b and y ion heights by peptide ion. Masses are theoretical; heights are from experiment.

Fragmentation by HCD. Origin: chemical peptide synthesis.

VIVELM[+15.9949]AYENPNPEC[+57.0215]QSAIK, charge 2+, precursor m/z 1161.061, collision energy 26
mz[1767.77] = 2 (y15)
mz[1620.73] = 11 (y14)
mz[1549.70] = 15 (y13)
mz[1389.67] = 7 (b12)
mz[1386.63] = 24 (y12)
mz[1275.63] = 1 (b11)
mz[1257.59] = 44 (y11)
mz[1178.58] = 24 (b10)
mz[1143.55] = 100 (y10)
mz[1064.53] = 24 (b9)
mz[1054.98] = 3 (y18^2+)
mz[1046.49] = 14 (y9)
mz[1005.45] = 4 (y17^2+)
mz[940.93] = 6 (y16^2+)
mz[935.49] = 25 (b8)
mz[932.45] = 49 (y8)
mz[884.39] = 3 (y15^2+)
mz[835.40] = 3 (y7)
mz[772.43] = 31 (b7)
mz[706.36] = 12 (y6)
mz[701.39] = 22 (b6)
mz[554.35] = 13 (b5)
mz[546.32] = 6 (y5)
mz[441.27] = 19 (b4)
mz[418.27] = 13 (y4)
mz[331.23] = 7 (y3)
mz[312.23] = 6 (b3)
mz[260.20] = 8 (y2)
mz[213.16] = 9 (b2)
mz[147.11] = 6 (y1)

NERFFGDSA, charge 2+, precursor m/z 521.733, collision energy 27
mz[953.41] = 18 (b8)
mz[928.42] = 3 (y8)
mz[866.38] = 100 (b7)
mz[799.37] = 17 (y7)
mz[751.35] = 25 (b6)
mz[694.33] = 44 (b5)
mz[643.27] = 2 (y6)
mz[547.26] = 18 (b4)
mz[496.20] = 6 (y5)
mz[477.21] = 21 (b8^2+)
mz[433.69] = 20 (b7^2+)
mz[400.19] = 13 (b3)
mz[400.19] = 13 (y7^2+)
mz[376.18] = 2 (b6^2+)
mz[349.14] = 3 (y4)
mz[347.67] = 1 (b5^2+)
mz[292.11] = 4 (y3)
mz[274.13] = 1 (b4^2+)
mz[244.09] = 9 (b2)
mz[177.09] = 60 (y2)

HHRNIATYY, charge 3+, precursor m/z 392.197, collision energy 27
mz[830.44] = 16 (b7)
mz[744.36] = 8 (y6)
mz[729.39] = 7 (b6)
mz[658.35] = 3 (b5)
mz[545.27] = 4 (b4)
mz[497.25] = 22 (b8^2+)
mz[415.72] = 100 (b7^2+)
mz[365.20] = 63 (b6^2+)
mz[345.14] = 2 (y2)
mz[329.68] = 19 (b5^2+)
mz[275.13] = 5 (b2)
mz[273.14] = 6 (b4^2+)
mz[182.08] = 100 (y1)
mz[138.07] = 1 (b2^2+)

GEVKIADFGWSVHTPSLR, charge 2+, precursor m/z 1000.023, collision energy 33
mz[1713.91] = 6 (y15)
mz[1585.81] = 49 (y14)
mz[1527.76] = 8 (b14)
mz[1472.73] = 100 (y13)
mz[1426.71] = 7 (b13)
mz[1401.69] = 46 (y12)
mz[1289.65] = 2 (b12)
mz[1286.66] = 64 (y11)
mz[1190.58] = 3 (b11)
mz[1139.60] = 50 (y10)
mz[1103.55] = 5 (b10)
mz[1082.57] = 19 (y9)
mz[971.51] = 2 (y17^2+)
mz[917.47] = 3 (b9)
mz[906.99] = 9 (y16^2+)
mz[896.49] = 34 (y8)
mz[860.45] = 4 (b8)
mz[857.46] = 19 (y15^2+)
mz[809.46] = 15 (y7)
mz[793.41] = 5 (y14^2+)
mz[736.87] = 5 (y13^2+)
mz[713.38] = 12 (b7)
mz[710.39] = 31 (y6)
mz[701.35] = 2 (y12^2+)
mz[643.84] = 2 (y11^2+)
mz[598.36] = 15 (b6)
mz[573.34] = 28 (y5)
mz[527.32] = 45 (b5)
mz[472.29] = 61 (y4)
mz[414.23] = 9 (b4)
mz[375.24] = 2 (y3)
mz[288.20] = 3 (y2)
mz[286.14] = 17 (b3)
mz[187.07] = 23 (b2)
mz[175.12] = 21 (y1)

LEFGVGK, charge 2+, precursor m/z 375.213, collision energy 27
mz[636.34] = 44 (y6)
mz[507.29] = 100 (y5)
mz[447.22] = 1 (b4)
mz[360.22] = 24 (y4)
mz[303.20] = 11 (y3)
mz[254.15] = 2 (y5^2+)
mz[243.13] = 33 (b2)
mz[204.13] = 38 (y2)
mz[147.11] = 5 (y1)

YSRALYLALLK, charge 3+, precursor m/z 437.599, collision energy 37
mz[938.51] = 5 (b8)
mz[867.47] = 9 (b7)
mz[754.39] = 65 (b6)
mz[720.47] = 8 (y6)
mz[591.32] = 100 (b5)
mz[574.36] = 6 (y10^2+)
mz[557.40] = 32 (y5)
mz[478.24] = 42 (b4)
mz[444.32] = 67 (y4)
mz[407.20] = 36 (b3)
mz[373.28] = 29 (y3)
mz[296.17] = 1 (b5^2+)
mz[260.20] = 85 (y2)
mz[251.10] = 3 (b2)
mz[239.62] = 3 (b4^2+)
mz[147.11] = 73 (y1)